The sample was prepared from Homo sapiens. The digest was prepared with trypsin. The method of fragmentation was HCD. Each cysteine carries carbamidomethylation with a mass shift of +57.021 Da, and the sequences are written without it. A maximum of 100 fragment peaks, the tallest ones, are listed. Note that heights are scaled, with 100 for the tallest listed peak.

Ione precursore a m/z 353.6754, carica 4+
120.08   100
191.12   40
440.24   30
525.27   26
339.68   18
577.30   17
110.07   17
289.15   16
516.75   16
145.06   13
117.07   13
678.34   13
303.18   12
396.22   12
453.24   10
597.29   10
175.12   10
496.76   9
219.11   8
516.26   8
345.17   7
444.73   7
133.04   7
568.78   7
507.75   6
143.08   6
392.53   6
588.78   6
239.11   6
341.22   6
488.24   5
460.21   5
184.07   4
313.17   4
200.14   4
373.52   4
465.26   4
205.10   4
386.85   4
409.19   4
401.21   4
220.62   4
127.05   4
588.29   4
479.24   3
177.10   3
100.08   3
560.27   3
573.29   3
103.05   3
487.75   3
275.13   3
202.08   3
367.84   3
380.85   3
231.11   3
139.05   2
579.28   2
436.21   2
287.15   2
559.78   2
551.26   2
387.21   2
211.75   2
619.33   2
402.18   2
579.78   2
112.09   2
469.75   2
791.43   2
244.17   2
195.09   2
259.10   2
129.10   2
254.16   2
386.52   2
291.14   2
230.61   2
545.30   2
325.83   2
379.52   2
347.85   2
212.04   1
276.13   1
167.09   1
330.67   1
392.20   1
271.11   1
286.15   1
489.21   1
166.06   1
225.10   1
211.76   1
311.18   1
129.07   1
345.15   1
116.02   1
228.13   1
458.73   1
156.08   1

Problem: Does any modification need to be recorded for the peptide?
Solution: None to report.

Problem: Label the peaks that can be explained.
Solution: {"imm F": 120.08, "a2": 191.12, "y3": 440.24, "y9²⁺": 525.27, "y5²⁺": 339.68, "y4": 577.30, "imm H": 110.07, "y4²⁺": 289.15, "y9-NH3²⁺": 516.75, "int GS": 145.06, "int GS-CO": 117.07, "y5": 678.34, "y2": 303.18, "y6²⁺": 396.22, "y7²⁺": 453.24, "y11²⁺": 597.29, "y1": 175.12, "y8²⁺": 496.76, "b2": 219.11, "y9-H2O²⁺": 516.26, "y7-NH3²⁺": 444.73, "y10²⁺": 568.78, "y11-NH3²⁺": 588.78, "int TH": 239.11, "y8-NH3²⁺": 488.24, "int SN-H2O": 184.07, "int NL-CO": 200.14, "int FG": 205.10, "y3²⁺": 220.62, "int GS-H2O": 127.05, "y11-H2O²⁺": 588.29, "int FG-CO": 177.10, "y4-NH3": 560.27, "y8-H2O²⁺": 487.75, "int HH": 275.13, "int SN": 202.08, "y10-H2O²⁺": 559.78, "y6-H2O²⁺": 387.21, "b5-H2O": 402.18, "imm R-NH3": 112.09, "y6": 791.43, "int GSN": 259.10, "y10³⁺": 379.52, "b3": 276.13, "y5-H2O²⁺": 330.67, "y2-NH3": 286.15, "b6-H2O": 489.21, "b4-H2O": 345.15, "int NL": 228.13}

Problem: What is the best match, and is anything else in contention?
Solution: AFGSGSNLTHHQR
Confidence: 0.99

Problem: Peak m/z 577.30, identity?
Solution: The peak at m/z 577.30 is assigned to y4, which represents the last 4 residues (HHQR), charge 1+.